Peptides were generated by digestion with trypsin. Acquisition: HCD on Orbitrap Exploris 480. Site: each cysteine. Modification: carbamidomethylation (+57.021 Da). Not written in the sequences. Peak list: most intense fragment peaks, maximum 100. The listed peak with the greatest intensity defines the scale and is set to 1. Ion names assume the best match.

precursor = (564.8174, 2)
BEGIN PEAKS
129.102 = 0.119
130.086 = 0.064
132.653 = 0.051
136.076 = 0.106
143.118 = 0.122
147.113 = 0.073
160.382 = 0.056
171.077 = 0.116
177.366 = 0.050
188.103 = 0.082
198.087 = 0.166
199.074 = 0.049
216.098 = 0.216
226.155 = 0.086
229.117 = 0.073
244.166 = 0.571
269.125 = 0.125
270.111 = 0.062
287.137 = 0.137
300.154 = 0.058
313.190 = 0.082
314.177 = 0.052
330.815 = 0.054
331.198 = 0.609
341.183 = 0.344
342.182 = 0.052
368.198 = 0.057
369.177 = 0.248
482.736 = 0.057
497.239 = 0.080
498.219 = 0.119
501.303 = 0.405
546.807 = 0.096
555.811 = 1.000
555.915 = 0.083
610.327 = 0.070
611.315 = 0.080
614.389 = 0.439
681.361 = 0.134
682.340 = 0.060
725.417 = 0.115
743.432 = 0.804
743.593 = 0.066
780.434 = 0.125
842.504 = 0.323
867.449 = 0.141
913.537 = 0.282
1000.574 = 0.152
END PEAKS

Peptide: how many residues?
Its length is 11 residues.

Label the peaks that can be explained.
  129.102 y1-H2O
  130.086 y1-NH3
  147.113 y1
  188.103 a2
  198.087 b2-H2O
  199.074 b2-NH3
  216.098 b2
  226.155 y2-H2O
  229.117 internal VE
  244.166 y2
  269.125 b3-H2O
  270.111 b3-NH3
  287.137 b3
  300.154 internal AVE
  313.190 y3-H2O
  331.198 y3
  368.198 b4-H2O
  369.177 b4-NH3
  497.239 b5-H2O
  498.219 b5-NH3
  501.303 y5
  555.811 parent-H2O(2+)
  610.327 b6-H2O
  614.389 y6
  681.361 b7-H2O
  682.340 b7-NH3
  725.417 y7-H2O
  743.432 y7
  780.434 b8-H2O
  842.504 y8
  913.537 y9
  1000.574 y10

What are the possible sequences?
QSAVEIAVSPK
Estimated probability: 99%

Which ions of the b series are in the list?
b2 and b3.

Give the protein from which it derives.
Uncharacterized protein (BV898_12171, A0A1W0WEL1, Hypsibius exemplaris), residues 47 to 57.